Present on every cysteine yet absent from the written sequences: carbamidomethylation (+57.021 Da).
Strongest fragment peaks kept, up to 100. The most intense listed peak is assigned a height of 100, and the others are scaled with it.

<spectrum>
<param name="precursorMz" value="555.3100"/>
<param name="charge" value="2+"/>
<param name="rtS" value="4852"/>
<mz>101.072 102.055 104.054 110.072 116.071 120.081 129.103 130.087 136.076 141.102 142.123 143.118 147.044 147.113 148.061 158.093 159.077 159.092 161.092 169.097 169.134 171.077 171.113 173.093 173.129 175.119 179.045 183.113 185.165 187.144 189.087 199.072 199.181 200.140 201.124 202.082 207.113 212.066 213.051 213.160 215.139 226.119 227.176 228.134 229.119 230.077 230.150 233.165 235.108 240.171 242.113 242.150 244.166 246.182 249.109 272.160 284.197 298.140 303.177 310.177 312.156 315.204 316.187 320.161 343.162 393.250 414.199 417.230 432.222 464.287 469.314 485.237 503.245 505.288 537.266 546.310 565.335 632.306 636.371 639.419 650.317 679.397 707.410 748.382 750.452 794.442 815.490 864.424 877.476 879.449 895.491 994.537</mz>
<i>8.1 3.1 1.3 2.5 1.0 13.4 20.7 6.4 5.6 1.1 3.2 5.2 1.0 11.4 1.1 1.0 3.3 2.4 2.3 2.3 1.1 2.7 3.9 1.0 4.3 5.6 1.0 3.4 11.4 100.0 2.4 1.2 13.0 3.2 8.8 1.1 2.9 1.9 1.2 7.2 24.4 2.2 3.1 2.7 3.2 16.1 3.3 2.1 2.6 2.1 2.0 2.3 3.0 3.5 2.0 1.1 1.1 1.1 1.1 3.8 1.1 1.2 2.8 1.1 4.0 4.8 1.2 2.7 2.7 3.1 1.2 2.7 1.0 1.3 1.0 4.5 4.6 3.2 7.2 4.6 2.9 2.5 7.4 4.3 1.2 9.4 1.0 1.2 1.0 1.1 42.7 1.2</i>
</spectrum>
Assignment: TITSAATAFVK (fairly high, 90%)
Mods: none
Monoisotopic mass: 1108.6128 Da
Error: -6.6 ppm
From protein: Little elongation complex subunit 1 (ICE1, Q9Y2F5)
Matched peaks: a2 187.144, y9 895.491, b2 215.139, y1-18 129.103, imm. F 120.081, y1 147.113, y8 794.442, y7 707.410, y6 636.371, y1-17 130.087, y3 393.250, y5 565.335, precursor-18^2 546.310, y6-17^2 310.177, y2 246.182, SA internal 159.077, y4 464.287, b3 316.187, TS-18 internal 171.077, TS internal 189.087, TS-28 internal 161.092, TAF internal 320.161, y9-18 877.476, AT internal 173.093

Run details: Organism: Homo sapiens. Sample conditions: strain: K562; material: nuclear fraction; extract: total protein; method: nanoLC-MS/MS Q Exactive Plus, data-dependent. Proteins were proteolysed with trypsin. Which fragmentation method? HCD.